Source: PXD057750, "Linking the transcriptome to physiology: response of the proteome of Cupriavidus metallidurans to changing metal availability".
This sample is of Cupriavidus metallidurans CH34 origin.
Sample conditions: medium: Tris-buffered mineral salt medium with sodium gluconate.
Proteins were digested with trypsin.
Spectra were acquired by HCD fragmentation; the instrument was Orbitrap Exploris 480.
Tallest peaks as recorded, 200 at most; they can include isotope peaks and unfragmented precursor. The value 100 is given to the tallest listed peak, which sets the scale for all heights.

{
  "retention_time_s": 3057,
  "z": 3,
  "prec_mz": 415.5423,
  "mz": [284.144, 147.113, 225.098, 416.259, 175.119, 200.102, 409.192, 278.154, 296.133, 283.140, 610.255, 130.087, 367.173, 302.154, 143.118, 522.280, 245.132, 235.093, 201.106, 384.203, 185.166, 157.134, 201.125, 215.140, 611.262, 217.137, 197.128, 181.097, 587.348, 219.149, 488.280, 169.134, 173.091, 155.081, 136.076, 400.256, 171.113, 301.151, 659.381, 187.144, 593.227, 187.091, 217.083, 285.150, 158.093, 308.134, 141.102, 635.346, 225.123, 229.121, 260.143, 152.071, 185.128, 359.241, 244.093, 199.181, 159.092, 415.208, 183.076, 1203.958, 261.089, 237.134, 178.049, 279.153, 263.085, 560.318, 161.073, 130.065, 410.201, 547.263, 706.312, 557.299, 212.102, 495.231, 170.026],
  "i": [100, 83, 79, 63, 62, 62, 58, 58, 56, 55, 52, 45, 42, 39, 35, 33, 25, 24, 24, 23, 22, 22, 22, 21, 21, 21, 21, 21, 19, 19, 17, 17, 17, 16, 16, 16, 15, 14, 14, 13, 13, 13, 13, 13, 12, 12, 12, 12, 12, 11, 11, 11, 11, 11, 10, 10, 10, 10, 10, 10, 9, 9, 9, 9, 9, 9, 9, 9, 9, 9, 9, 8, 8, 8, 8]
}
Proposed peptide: SHAAQDLIMMK
ID confidence: high, 99%
Modified residues: none; Formula: C52H89N15O16S2; Calculated mass: 1243.6053 Da; Share of listed intensity explained: 33%; Bonds covered: 9 of 10; Protein: DUF1840 domain-containing protein (Rmet_0095, Q1LS95); Species: Cupriavidus metallidurans
Peak assignments:
* 130.087 = y(1)-NH3
* 147.113 = y(1)
* 225.098 = b(2)
* 260.143 = y(2)-H2O
* 278.154 = y(2)
* 296.133 = b(3)
* 367.173 = b(4)
* 409.192 = y(3)
* 410.201 = b(8)-NH3++
* 495.231 = b(5)
* 522.280 = y(4)
* 593.227 = b(6)-NH3
* 610.255 = b(6)
* 611.262 = b(6) M+1
* 706.312 = b(7)-NH3